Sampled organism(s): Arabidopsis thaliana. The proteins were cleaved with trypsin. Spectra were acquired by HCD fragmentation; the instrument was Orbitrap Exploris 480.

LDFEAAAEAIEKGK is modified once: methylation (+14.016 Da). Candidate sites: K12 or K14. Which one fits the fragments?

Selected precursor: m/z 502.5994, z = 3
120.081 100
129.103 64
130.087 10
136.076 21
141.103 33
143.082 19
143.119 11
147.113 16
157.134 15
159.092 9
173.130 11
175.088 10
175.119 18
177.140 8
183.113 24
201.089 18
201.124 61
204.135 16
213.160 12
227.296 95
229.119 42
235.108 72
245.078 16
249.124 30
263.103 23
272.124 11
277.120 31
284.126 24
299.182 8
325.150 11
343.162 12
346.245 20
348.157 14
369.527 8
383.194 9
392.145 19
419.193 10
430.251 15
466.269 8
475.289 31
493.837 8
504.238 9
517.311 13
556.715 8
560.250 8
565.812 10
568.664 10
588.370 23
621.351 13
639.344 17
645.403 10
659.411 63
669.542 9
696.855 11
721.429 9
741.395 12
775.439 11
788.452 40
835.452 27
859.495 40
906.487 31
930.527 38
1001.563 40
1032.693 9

Evidence: y1 at 147.113 and y2 at 204.135. Fits K12. Does not fit K14. K12 is the modified position, so the peptide reads LDFEAAAEAIEK[Methyl]GK.

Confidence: 90%
Ion assignments: F immonium (120.08), y1-H2O (129.10), y1-NH3 (130.09), int(AA) (143.08), y1 (147.11), int(EA) (201.09), a2 (201.12), y2 (204.14), b2 (229.12), int(DF-CO) (235.11), int(FE-CO) (249.12), int(DF) (263.10), int(EAA) (272.12), int(FE) (277.12), int(EAAA) (343.16), y3 (346.25), int(FEA) (348.16), int(DFE) (392.15), int(FEAA) (419.19), y8(2+) (430.25), y4 (475.29), y11(2+) (565.81), y5 (588.37), y12(2+) (639.34), y6 (659.41), y13(2+) (696.86), y7 (788.45), y8 (859.50), y9 (930.53), y10 (1001.56)